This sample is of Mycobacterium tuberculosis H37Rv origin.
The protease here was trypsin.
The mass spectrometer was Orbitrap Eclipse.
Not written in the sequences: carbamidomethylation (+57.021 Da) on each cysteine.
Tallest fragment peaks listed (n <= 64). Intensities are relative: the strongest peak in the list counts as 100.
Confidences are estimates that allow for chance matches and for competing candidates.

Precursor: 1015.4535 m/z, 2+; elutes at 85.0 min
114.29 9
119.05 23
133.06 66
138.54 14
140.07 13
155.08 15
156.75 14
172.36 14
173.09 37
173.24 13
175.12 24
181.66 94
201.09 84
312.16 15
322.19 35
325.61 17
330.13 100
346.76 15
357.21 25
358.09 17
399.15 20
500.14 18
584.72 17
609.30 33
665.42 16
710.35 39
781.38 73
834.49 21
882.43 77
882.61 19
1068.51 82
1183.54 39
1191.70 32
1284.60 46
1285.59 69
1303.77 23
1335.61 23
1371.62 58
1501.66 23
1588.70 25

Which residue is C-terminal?
It is arginine (R).

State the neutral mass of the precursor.
2028.892 Da, where the mass equals 2 times (m/z − 1.00728).

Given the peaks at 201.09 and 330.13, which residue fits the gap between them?
It works out to 129.04, which fits glutamate (E) (residue mass 129.04).

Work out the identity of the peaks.
| m/z | ion |
|---|---|
| 173.09 | a2 |
| 175.12 | y1 |
| 201.09 | b2 |
| 322.19 | y2 |
| 330.13 | b3 |
| 609.30 | y5 |
| 710.35 | y6 |
| 781.38 | y7 |
| 882.43 | y8 |
| 1068.51 | y9 |
| 1183.54 | y10 |
| 1284.60 | y11 |
| 1285.59 | y11 isotope |
| 1371.62 | y12 |

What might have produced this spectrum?
AEELSESTDWTATSAEFR
Reliability: 99%
Close rivals: none found

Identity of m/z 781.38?
You are looking at y7 at m/z 781.38, which corresponds to the last 7 residues (ATSAEFR), charge 1+.

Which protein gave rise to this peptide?
Conserved alanine and arginine rich protein (Rv2731, I6XF60), residues 258 to 275.

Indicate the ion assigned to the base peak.
The ion observed at m/z 330.13 is b3. It represents the first 3 residues (AEE), charge 1+.